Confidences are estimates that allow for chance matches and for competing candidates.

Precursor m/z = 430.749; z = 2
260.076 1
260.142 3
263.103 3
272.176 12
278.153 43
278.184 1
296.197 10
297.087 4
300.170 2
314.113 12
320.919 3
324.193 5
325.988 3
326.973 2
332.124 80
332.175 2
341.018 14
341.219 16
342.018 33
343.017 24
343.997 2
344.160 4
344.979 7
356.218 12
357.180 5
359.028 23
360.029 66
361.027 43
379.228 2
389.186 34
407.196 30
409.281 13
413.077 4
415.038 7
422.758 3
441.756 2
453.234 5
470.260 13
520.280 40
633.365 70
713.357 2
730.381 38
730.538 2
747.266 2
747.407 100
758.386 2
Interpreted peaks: y2 +MK (278.153); y3 +E (407.196); y4 +I (520.280); y5 +L (633.365); y6 +N (747.407); b3 +INL (341.219); y2-H2O (260.142); y3-H2O (389.186); y6-NH3 (730.381); b3-NH3 (324.193); internal-LIE (356.218); internal-NLIE (470.260)
Likeliest peptide: INLIEMK
Estimated confidence: high
Modifications: none | Formula: C38H69N9O11S | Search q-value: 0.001 | Protein: Elongation factor G 1 (fusA1, Q1D9P5) | Protein positions: 179-185 | Species: Myxococcus xanthus | Precursor neutral mass: 859.483 Da | Termini: one end was not made by the enzyme | Order not fixed by the main ion series: M6-K7

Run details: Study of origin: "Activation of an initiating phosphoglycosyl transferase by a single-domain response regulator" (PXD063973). The sample derives from Myxococcus xanthus DK 1622. Experimental condition: strain: DK1622 background; material: cells. Protease: trypsin. For these measurements the instrument was Orbitrap Exploris 480 and fragmentation was done by HCD.